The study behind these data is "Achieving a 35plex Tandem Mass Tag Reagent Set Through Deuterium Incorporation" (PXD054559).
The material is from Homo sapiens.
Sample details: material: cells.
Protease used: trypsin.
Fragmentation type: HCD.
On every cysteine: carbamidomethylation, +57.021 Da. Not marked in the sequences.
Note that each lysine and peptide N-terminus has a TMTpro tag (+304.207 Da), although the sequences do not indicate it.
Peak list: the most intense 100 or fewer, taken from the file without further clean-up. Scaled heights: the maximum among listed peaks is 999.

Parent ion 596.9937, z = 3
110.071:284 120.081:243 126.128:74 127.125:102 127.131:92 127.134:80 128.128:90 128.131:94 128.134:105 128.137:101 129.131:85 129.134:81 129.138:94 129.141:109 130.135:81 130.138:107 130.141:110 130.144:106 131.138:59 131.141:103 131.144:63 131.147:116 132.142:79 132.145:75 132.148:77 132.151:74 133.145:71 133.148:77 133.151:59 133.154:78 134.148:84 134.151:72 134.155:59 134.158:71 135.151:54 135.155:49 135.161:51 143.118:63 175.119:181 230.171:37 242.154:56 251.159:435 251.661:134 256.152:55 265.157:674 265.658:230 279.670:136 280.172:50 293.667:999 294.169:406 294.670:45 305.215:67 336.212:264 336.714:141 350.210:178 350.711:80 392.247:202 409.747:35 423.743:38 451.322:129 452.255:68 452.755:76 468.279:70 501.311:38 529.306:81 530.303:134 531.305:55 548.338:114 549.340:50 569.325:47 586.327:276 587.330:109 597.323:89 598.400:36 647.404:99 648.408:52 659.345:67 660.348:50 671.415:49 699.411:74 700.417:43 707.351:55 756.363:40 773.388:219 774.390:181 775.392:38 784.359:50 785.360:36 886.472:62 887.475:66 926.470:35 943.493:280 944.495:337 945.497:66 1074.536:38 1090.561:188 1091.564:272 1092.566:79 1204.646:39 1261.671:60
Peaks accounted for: 110.071 is immonium H, 120.081 is immonium F, 126.128 is reporter, 127.125 is reporter, 127.131 is reporter, 127.134 is reporter, 128.128 is reporter, 128.131 is reporter, 128.134 is reporter, 128.137 is reporter, 129.131 is reporter, 129.134 is reporter, 129.138 is reporter, 129.141 is reporter, 130.135 is reporter, 130.138 is reporter, 130.141 is reporter, 130.144 is reporter, 131.138 is reporter, 131.141 is reporter, 131.144 is reporter, 131.147 is reporter, 132.142 is reporter, 132.145 is reporter, 132.148 is reporter, 132.151 is reporter, 133.145 is reporter, 133.148 is reporter, 133.151 is reporter, 133.154 is reporter, 134.148 is reporter, 134.151 is reporter, 134.155 is reporter, 134.158 is reporter, 135.151 is reporter, 135.155 is reporter, 135.161 is reporter, 175.119 is y1+, 256.152 is b2-H2O++, 265.157 is b2++, 265.658 is b2++ isotope, 293.667 is b3++, 294.169 is b3++ isotope, 294.670 is b3++ 2nd isotope, 305.215 is tag ion, 350.210 is b4++, 350.711 is b4++ isotope, 392.247 is b1+, 423.743 is b5++, 452.255 is b6++, 452.755 is b6++ isotope, 501.311 is a2+, 529.306 is b2+, 530.303 is y4+, 531.305 is y4+ isotope, 586.327 is b3+, 587.330 is b3+ isotope, 659.345 is y5+, 660.348 is y5+ isotope, 671.415 is a4+, 699.411 is b4+, 700.417 is b4+ isotope, 756.363 is y6-NH3+, 773.388 is y6+, 774.390 is y6+ isotope, 775.392 is y6+ 2nd isotope, 886.472 is y7+, 887.475 is y7+ isotope, 926.470 is y8-NH3+, 943.493 is y8+, 1090.561 is y9+
Leading candidate: SHGLFGLNENQLR, very strong, 99%
PTMs: only the fixed ones
Calculated monoisotopic mass: 1787.9603 Da
Precursor mass error: -0.6 ppm
Explained intensity: 74%
Species: Homo sapiens
Neutral mass: 1787.959 Da
Order taken from the database: N10-L12